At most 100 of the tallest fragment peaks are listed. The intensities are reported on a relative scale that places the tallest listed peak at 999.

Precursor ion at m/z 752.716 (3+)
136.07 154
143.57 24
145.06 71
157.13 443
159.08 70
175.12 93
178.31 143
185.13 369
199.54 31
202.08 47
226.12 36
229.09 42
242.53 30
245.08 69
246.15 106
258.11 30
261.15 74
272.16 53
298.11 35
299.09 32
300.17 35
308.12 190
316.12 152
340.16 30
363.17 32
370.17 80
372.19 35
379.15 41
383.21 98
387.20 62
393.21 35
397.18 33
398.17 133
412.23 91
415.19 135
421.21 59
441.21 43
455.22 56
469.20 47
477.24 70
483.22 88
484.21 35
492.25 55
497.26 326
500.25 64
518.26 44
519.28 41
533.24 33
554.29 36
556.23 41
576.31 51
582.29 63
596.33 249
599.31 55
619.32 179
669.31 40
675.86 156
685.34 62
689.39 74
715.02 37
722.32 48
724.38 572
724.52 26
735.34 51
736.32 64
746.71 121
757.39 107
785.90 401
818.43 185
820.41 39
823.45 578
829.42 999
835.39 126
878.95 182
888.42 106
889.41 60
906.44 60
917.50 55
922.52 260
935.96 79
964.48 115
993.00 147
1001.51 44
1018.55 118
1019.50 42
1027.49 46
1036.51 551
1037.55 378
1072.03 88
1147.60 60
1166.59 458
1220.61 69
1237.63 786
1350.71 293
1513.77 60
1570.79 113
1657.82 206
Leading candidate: LASGGNVSGYIAEDVVQVNHAR
Assignment confidence: 0.99
Alternative assignments: none
Modified residues: none
Elemental formula: C96H154N30O33
Cleavages seen: 21 of 21
Precursor neutral mass: 2255.126 Da
Order not shown by the fragments: none
Peak identities:
829.42	y15 2+
1237.63	y11
823.45	y7
724.38	y6
1036.51	y20 2+
1166.59	y10
157.13	a2
785.90	y14 2+
1037.55	y9
185.13	b2
497.26	y4
1350.71	y12
922.52	y8
596.33	y5
1657.82	y15
308.12	internal SGY
878.95	y16 2+
619.32	y11 2+
675.86	y12 2+
136.07	Y immonium
993.00	y19 2+
746.71	p-H2O 3+
964.48	y18 2+
1570.79	y14
757.39	y13 2+
888.42	b10-H2O
246.15	y2
383.21	y3
175.12	y1
412.23	y7 2+
1072.03	y21 2+
483.22	b6-NH3
935.96	y17 2+
145.06	internal SG
159.08	internal AS
1220.61	y11-NH3
500.25	b6
582.29	b7-NH3
889.41	b10-NH3
1513.77	y13
906.44	b10
421.21	internal SGYI
599.31	b7
272.16	b3
202.08	internal SGG
1001.51	b11-H2O
229.09	internal GGN
519.28	y9 2+
669.31	b8-NH3
820.41	y15-H2O 2+
715.02	y21 3+
Likely co-fragmented peptide: EDIETVELVGGSTR/2 at m/z 752.88, with b2 245.08, y5 477.24, y6 576.31, y7 689.39, y8 818.43, y9 917.50, y10 1018.55, y11 1147.60

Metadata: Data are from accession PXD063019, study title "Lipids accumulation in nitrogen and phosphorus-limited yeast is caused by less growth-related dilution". The study covers Yarrowia lipolytica and Rhodotorula toruloides. Recorded for this sample: strain: IFO0880; material: cells; method: label-free data-dependent acquisition, Orbitrap Fusion Lumos. Peptides were generated by digestion with trypsin. Fragmentation: HCD.